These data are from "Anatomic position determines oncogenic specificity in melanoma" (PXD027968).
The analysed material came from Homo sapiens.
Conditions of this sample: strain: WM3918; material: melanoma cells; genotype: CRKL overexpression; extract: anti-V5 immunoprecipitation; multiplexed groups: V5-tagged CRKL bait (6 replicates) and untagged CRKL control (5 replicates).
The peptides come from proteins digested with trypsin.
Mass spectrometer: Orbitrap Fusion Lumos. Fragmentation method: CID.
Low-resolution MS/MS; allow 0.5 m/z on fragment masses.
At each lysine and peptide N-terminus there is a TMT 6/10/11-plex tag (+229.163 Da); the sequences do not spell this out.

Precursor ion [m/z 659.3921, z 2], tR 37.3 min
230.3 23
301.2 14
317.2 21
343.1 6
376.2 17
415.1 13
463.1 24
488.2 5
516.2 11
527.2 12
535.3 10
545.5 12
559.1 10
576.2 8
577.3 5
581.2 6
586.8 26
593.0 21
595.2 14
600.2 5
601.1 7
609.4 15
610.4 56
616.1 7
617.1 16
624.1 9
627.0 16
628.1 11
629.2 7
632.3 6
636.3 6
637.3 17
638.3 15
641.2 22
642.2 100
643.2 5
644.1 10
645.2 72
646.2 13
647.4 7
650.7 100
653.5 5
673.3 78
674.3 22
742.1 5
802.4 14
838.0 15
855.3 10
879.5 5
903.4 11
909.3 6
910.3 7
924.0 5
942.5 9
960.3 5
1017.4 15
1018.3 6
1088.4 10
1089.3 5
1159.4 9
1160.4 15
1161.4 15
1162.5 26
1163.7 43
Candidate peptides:
1. ANTEPISK	confident, 99%
Modifications: only the fixed ones
Chemical formula: C52[13C]8H102N12[15N]2O18
Monoisotopic mass: 1316.7706 Da
Error: -0.7 ppm
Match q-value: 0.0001
Source protein: Inactive tyrosine-protein kinase PEAK1 (PEAK1, Q9H792)
Position in protein: 1163-1170
Taxon: Homo sapiens
Ion assignments:
230.3 23 ?
301.2 14 b1
317.2 21 ?
343.1 6 ?
376.2 17 y1
415.1 13 b2
463.1 24 y2
488.2 5 a3
516.2 11 b3
527.2 12 ?
535.3 10 ?
545.5 12 ?
559.1 10 ?
576.2 8 y3
577.3 5 ?
581.2 6 ?
586.8 26 ?
593.0 21 ?
595.2 14 ?
600.2 5 ?
601.1 7 ?
609.4 15 ?
610.4 56 ?
616.1 7 ?
617.1 16 ?
624.1 9 ?
627.0 16 b4-H2O
628.1 11 ?
629.2 7 ?
632.3 6 ?
636.3 6 ?
637.3 17 ?
638.3 15 ?
641.2 22 ?
642.2 100 ?
643.2 5 ?
644.1 10 ?
645.2 72 b4
646.2 13 b4 13C
647.4 7 ?
650.7 100 p-H2O++
653.5 5 ?
673.3 78 y4
674.3 22 y4 13C
742.1 5 b5
802.4 14 y5
838.0 15 ?
855.3 10 b6
879.5 5 ?
903.4 11 y6
909.3 6 ?
910.3 7 ?
924.0 5 ?
942.5 9 b7
960.3 5 ?
1017.4 15 y7
1018.3 6 y7 13C
1088.4 10 ?
1089.3 5 ?
1159.4 9 ?
1160.4 15 ?
1161.4 15 ?
1162.5 26 ?
1163.7 43 ?